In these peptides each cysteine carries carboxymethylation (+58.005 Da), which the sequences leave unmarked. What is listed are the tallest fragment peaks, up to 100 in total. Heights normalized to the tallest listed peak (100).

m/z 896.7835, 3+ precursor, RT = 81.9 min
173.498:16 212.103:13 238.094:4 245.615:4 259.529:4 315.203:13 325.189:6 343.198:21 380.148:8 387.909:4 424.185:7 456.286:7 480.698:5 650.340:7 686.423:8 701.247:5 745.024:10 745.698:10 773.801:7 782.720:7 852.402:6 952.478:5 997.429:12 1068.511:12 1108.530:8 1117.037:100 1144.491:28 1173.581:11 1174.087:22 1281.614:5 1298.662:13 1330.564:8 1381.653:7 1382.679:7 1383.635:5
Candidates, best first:
1) ASAILPGGPDSEIVSNEVFQESGEKK - 0.60
2) something else - 0.40
Measured neutral mass: 2687.329 Da
Ion assignments:
* 212.103 = b3-H2O
* 315.203 = a4
* 325.189 = b4-H2O
* 343.198 = b4
* 424.185 = internal-PGGPD
* 456.286 = b5
* 952.478 = y8
* 1068.511 = y20^2
* 1108.530 = y21-NH3^2
* 1117.037 = y21^2
* 1173.581 = y22^2
* 1174.087 = y22^2 iso1
* 1381.653 = y12

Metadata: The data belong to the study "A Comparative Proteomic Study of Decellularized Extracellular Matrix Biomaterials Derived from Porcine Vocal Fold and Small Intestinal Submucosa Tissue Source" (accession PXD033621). Species sampled: Sus scrofa. The sample: material: vocal fold; treatment: native (not decellularized). The protease used was trypsin. Acquisition instrument: Orbitrap Fusion.